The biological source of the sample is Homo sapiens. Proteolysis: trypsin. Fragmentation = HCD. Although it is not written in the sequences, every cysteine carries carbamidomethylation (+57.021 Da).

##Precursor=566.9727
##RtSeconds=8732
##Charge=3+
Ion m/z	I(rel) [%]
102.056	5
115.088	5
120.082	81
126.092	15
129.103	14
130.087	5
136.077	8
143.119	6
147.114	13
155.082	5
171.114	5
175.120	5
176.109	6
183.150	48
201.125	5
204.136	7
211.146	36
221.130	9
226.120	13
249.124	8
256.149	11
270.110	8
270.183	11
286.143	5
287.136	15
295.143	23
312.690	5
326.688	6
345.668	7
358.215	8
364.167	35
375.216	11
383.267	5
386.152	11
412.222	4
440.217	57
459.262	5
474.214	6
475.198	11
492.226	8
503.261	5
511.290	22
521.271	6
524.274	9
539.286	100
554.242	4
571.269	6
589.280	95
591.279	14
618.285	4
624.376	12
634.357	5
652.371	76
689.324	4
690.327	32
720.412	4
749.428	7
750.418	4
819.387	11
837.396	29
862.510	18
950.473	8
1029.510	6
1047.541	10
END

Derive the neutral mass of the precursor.
1697.896 Da, which is the difference m/z − 1.00728 multiplied by 3.

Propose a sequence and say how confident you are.
[Acetyl]-PGDKVIPLFTPQCGK
Confidence: strong
Not ruled out: PGDK[Acetyl]VIPLFTPQCGK [very weak]
The fragments leave the site open.

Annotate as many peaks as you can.
y1 at 147.114, y2 at 204.136, y3 at 364.167, y4 at 492.226, y5 at 589.280, y5++ at 295.143, y6 at 690.327, y6++ at 345.668, y7 at 837.396, y9 at 1047.541, y9++ at 524.274, b4 at 440.217, b5 at 539.286, b6 at 652.371, b6++ at 326.688, b7 at 749.428, b7++ at 375.216, b8 at 862.510, y1-H2O at 129.103, y1-NH3 at 130.087, y4-H2O at 474.214, y4-NH3 at 475.198, y7-H2O at 819.387, b5-H2O at 521.271, b6-H2O at 634.357, a4 at 412.222, a5 at 511.290, a6 at 624.376, internal-IP-CO at 183.150, internal-IP at 211.146, internal-FT-CO at 221.130, internal-PQ at 226.120, internal-FT at 249.124, internal-PLF at 358.215, internal-PQC at 386.152, internal-PLFT at 459.262, Imm-F at 120.082

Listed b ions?
b4, b5, b6, b7 and b8.